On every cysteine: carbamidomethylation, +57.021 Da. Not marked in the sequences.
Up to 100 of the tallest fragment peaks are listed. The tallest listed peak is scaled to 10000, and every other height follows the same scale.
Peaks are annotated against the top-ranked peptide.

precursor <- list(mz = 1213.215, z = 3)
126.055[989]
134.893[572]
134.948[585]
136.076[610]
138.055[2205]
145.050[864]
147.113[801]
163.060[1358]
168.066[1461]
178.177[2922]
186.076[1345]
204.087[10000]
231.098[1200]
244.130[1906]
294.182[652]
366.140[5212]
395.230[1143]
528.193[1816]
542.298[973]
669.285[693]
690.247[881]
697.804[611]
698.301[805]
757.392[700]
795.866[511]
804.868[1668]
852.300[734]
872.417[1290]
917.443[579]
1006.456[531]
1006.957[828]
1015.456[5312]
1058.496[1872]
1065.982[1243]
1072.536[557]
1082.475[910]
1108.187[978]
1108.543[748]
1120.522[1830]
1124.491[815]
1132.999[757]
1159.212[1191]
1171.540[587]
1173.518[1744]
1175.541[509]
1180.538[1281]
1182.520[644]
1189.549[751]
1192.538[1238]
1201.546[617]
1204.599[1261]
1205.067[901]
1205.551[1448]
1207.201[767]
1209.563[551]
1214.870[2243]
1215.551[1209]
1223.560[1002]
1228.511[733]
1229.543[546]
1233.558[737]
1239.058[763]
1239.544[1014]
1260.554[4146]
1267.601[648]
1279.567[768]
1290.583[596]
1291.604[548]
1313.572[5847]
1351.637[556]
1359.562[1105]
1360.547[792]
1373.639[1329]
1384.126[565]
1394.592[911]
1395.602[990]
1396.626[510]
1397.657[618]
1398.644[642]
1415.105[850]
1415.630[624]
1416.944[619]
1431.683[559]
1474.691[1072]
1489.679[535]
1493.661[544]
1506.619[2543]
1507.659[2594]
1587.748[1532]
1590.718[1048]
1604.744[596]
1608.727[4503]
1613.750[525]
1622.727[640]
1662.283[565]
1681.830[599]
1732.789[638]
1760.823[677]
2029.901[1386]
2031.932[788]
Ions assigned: 147.11 -> y1 +K; 294.18 -> y2 +F; 395.23 -> y3 +T; 542.30 -> y4 +F; 757.39 -> y6 +SQ; 872.42 -> y7 +D; 1058.50 -> y8 +W; 1173.52 -> y9 +D; 1260.55 -> y10 +S; 1373.64 -> y11 +L; 1474.69 -> y12 +T; 1732.79 -> y14 +Q[Deamidated]E; 2029.90 -> y17 +PAQ[Deamidated]; 1015.46 -> y17^2; 1065.98 -> y18^2 +T; 1223.56 -> y21^2 +SDL; 1192.54 -> b10; 1279.57 -> b11 +S; 1394.59 -> b12 +D; 697.80 -> b12^2; 1608.73 -> b14 +LT; 804.87 -> b14^2; 1082.48 -> b19^2; 1133.00 -> b20^2 +T; 1189.55 -> b21^2 +L; 1290.58 -> b23^2 +SD; 1006.46 -> y17-H2O^2; 1006.96 -> y17-NH3^2; 1489.68 -> b13-H2O; 1590.72 -> b14-H2O; 795.87 -> b14-H2O^2; 1124.49 -> b20-NH3^2; 1180.54 -> b21-H2O^2; 1207.20 -> precursor-H2O^3; 136.08 -> Imm-Y; 698.30 -> b12^2 iso1; 1395.60 -> b12 iso1
Rank 1: EALKDEYDDLSDLTPAQ[Deamidated]Q[Deamidated]ETLSDWDSQFTFK (95%)
Molecular formula: C160H233N35O62 | Bond coverage: 17 of 30 | Observed mass: 3636.623 Da | Stretches of unproven order: E1-L10, P15-Q17, Q18-E19, S26-Q27

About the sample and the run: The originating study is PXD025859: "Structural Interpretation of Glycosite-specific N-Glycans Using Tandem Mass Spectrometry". Experimental condition: organism: Mus musculus; material: brain; treatment: sialidase. Protease: trypsin. The instrument was Orbitrap Fusion Lumos, and the fragmentation method was HCD.